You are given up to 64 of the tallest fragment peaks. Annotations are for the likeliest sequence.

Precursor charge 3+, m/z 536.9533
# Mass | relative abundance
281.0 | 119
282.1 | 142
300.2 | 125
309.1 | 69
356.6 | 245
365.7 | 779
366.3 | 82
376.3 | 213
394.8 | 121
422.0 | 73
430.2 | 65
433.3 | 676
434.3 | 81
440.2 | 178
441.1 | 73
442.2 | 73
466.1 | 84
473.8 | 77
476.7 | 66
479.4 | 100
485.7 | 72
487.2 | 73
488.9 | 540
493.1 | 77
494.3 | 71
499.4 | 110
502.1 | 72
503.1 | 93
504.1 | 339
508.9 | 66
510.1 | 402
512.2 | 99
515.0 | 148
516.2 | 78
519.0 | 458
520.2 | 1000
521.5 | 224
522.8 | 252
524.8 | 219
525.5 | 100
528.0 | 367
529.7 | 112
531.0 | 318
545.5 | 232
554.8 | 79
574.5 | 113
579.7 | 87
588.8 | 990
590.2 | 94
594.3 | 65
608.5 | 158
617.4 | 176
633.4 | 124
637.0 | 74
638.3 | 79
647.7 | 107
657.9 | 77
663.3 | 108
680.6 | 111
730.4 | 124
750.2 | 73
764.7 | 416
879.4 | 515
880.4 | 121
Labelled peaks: y1 = 376.3; y2 = 433.3; y3 = 520.2; y4 = 633.4; y5 = 730.4; y5^2+ = 365.7; y6^2+ = 430.2; y7^2+ = 510.1; b3 = 590.2; b4 = 750.2; b5 = 879.4; b5^2+ = 440.2; b6^2+ = 488.9; b8^2+ = 588.8; b9^2+ = 617.4; b8-H2O^2+ = 579.7; b9-H2O^2+ = 608.5; prec-H2O^3+ = 531.0; y2 isotope = 434.3; b5 isotope = 880.4
Hits:
* [TMT6plex]-SWSC[Carbamidomethyl]EPLSGK[TMT6plex], 0.99
Modified residues: a TMT 6/10/11-plex tag on the N-terminus, carbamidomethylation on C4 and a TMT 6/10/11-plex tag on K10; Theoretical neutral mass: 1607.8383 Da; Precursor error: -0.2 ppm; Share of listed intensity explained: 53%; Cleavages seen: 7 of 9; Species: Saccharomyces cerevisiae; Precursor neutral mass: 1607.838 Da; Stretches of unproven order: S1-S3

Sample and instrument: The sample under study is from Saccharomyces cerevisiae. Conditions of this sample: run type: fraction series; method: TMT 2-plex, multinotch SPS-MS3, Orbitrap Fusion; fraction: super-fraction 5. Fragment masses are of low resolution, good to about 0.5 m/z.